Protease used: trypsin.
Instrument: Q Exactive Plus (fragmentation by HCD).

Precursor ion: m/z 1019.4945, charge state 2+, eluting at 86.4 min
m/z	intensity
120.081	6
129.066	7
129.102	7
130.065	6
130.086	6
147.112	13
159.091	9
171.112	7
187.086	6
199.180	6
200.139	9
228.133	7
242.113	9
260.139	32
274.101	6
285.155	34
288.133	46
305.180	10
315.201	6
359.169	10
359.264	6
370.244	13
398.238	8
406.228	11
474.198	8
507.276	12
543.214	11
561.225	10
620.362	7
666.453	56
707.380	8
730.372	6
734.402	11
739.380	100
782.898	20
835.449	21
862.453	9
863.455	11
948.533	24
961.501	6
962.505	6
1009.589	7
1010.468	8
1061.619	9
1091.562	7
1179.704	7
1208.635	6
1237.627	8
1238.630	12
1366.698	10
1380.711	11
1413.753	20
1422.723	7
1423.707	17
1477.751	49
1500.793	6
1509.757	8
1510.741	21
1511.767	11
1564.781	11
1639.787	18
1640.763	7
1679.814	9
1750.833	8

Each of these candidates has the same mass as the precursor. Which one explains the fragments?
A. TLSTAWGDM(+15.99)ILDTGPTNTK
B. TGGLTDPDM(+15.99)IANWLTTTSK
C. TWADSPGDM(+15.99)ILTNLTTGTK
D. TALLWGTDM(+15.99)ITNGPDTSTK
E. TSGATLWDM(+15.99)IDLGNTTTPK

TWADSPGDM(+15.99)ILTNLTTGTK, listed as C. The b and y ion matches total 1 for A, 1 for B, 20 for C, 1 for D and 1 for E.

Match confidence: near certain
Explained peaks: {"y1 +K": 147.112, "y3 +GT": 305.180, "y4 +T": 406.228, "y5 +T": 507.276, "y6 +L": 620.362, "y7 +N": 734.402, "y8 +T": 835.449, "y9 +L": 948.533, "y10 +I": 1061.619, "y13 +GDM(+15.99)": 1380.711, "y14 +P": 1477.751, "y14^2+": 739.380, "y15 +S": 1564.781, "y15^2+": 782.898, "y16 +D": 1679.814, "y17 +A": 1750.833, "b2 +TW": 288.133, "b3 +A": 359.169, "b4 +D": 474.198, "b5 +S": 561.225, "y1-H2O": 129.102, "y1-NH3": 130.086, "y14-CH4SO": 1413.753, "y14-CH4SO^2+": 707.380, "y14-H2O^2+": 730.372, "y15-CH4SO": 1500.793, "b5-H2O": 543.214, "a2": 260.139, "NL-CO internal": 200.139, "NL internal": 228.133, "SPG internal": 242.113, "ADS internal": 274.101, "immonium W": 159.091}
Probably mixed in: VANIESGGAFEVSSAEDILK, 2+, precursor 1018.52. Ions: b2 171.112, b3 285.155, b4 398.238, y8 862.453, y11 1237.627